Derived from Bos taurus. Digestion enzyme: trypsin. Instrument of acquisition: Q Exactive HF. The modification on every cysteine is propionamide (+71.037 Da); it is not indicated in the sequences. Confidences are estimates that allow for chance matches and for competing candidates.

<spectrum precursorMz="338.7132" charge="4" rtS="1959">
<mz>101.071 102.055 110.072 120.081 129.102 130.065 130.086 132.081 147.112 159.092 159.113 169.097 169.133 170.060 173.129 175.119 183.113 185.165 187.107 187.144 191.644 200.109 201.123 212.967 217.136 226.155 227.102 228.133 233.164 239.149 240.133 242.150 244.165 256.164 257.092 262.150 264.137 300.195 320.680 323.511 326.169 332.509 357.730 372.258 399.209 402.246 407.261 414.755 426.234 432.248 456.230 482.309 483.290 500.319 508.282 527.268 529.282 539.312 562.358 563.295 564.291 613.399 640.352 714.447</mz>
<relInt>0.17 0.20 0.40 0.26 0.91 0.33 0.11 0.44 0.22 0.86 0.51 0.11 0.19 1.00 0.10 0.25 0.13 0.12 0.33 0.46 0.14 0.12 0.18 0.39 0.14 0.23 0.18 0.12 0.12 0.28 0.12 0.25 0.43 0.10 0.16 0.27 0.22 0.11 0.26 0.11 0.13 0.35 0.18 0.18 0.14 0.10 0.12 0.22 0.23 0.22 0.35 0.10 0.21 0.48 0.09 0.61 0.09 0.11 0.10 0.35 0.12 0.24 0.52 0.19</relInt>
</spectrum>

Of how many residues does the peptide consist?
It has 12 residues.

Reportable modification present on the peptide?
No, none.

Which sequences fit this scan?
IKAPEVTIQKPK
Chance of being right: 99%

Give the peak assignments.
| m/z | ion |
|---|---|
| 129.102 | y1-H2O |
| 500.319 | y4 |
| 244.165 | y2 |
| 242.150 | y4-NH3++ |
| 613.399 | y5 |
| 226.155 | y2-H2O |
| 147.112 | y1 |
| 483.290 | y4-NH3 |
| 102.055 | immonium E |
| 714.447 | y6 |
| 372.258 | y3 |
| 357.730 | y6++ |
| 101.071 | immonium Q |
| 407.261 | y7++ |
| 539.312 | b5 |
| 130.086 | y1-NH3 |
| 482.309 | y4-H2O |
Probably mixed in: WSVLAGHSR/3 at m/z 338.18, with y1 175.119, y2 262.150, y3 399.209, y4 456.230, y5 527.268, y6 640.352